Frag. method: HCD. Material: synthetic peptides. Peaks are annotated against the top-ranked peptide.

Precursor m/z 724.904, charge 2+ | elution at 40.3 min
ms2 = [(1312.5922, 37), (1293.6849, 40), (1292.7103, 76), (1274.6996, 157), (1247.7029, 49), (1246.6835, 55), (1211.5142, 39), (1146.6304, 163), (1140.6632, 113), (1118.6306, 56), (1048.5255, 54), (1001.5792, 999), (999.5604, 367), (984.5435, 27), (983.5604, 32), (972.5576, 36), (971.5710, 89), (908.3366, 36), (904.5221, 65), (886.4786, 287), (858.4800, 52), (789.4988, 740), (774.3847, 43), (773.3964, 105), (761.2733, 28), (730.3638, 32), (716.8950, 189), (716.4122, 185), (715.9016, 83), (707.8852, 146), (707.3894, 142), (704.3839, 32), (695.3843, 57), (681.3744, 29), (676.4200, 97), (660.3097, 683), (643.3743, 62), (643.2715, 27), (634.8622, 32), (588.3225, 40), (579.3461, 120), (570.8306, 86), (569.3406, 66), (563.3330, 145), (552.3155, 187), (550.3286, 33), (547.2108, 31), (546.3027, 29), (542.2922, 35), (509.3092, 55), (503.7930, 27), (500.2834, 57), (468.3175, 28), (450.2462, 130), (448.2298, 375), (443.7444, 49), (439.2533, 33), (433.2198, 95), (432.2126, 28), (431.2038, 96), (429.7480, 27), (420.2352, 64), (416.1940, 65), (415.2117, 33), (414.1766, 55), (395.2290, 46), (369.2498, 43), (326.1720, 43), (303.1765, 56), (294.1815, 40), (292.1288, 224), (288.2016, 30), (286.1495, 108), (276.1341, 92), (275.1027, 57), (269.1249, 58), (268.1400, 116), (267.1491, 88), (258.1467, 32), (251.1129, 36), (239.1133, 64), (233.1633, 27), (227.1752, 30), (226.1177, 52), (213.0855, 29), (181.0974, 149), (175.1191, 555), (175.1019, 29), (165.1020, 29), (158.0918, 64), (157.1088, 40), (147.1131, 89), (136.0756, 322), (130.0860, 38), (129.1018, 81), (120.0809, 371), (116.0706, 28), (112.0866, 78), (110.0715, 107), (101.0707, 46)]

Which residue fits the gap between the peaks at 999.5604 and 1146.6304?
With a residue mass of 147.0684, phenylalanine (F) matches the gap of 147.0700.

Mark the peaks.
1001.58 = y8; 789.50 = y6; 660.31 = b5; 175.12 = y1; 448.23 = b3; 120.08 = Imm-F; 999.56 = b8; 136.08 = Imm-Y; 886.48 = b7; 292.13 = b2; 1146.63 = b9; 1274.70 = b10; 563.33 = y4; 450.25 = y3; 579.35 = y9 2+; 1140.66 = y9-NH3; 286.15 = y2-NH3; 773.40 = b6; 676.42 = y5; 431.20 = b3-NH3; 433.22 = y3-NH3; 276.13 = internal FQ; 971.57 = a8; 570.83 = y9-NH3 2+; 715.90 = precursor-H2O 2+; 112.09 = Imm-R-NH3; 904.52 = y7; 420.24 = a3; 158.09 = y1-NH3; 643.37 = y10 2+; 500.28 = b8 2+; 275.10 = b2-NH3; 1118.63 = a9; 303.18 = y2; 858.48 = a7; 443.74 = b7 2+; 101.07 = Imm-Q; 326.17 = internal PDL; 157.11 = y1-H2O; 439.25 = internal PDLL; 983.56 = y8-H2O; 634.86 = y10-NH3 2+; 227.18 = internal LL; 213.09 = internal PD; 546.30 = y4-NH3; 984.54 = y8-NH3

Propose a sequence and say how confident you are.
YQRPDLLLFQR, 0.99

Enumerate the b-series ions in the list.
b2, b3, b5, b6, b7, b8, b9 and b10.

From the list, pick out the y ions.
y1, y2, y3, y4, y5, y6, y7, y8, y9 and y10.